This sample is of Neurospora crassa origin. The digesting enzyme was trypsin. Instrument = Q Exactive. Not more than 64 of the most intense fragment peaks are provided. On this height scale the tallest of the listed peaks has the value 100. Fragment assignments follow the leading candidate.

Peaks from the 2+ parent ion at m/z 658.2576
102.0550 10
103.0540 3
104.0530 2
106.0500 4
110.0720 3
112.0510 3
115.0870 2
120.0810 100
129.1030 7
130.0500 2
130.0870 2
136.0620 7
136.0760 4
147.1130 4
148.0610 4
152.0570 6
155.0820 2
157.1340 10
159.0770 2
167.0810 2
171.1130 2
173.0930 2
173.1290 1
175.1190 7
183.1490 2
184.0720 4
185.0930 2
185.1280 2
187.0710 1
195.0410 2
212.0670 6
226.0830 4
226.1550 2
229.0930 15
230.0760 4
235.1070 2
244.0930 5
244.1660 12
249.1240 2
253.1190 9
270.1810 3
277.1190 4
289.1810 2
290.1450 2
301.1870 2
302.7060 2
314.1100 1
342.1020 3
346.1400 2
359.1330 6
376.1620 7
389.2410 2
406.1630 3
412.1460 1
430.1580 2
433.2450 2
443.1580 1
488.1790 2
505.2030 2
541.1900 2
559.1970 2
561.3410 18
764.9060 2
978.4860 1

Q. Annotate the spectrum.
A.
106.0500,y1
253.1190,y2
229.0930,b2
376.1620,b3
505.2030,b4
235.1070,y2-H2O
212.0670,b2-NH3
359.1330,b3-NH3
488.1790,b4-NH3
159.0770,AD-CO internal
187.0710,AD internal
226.0830,NE-H2O internal
230.0760,DN internal
244.0930,NE internal
249.1240,FE-CO internal
277.1190,FE internal
406.1630,FEE internal
430.1580,EADN internal
102.0550,imm. E
120.0810,imm. F

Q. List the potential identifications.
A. NNFEEADNEFS (firm, 99%)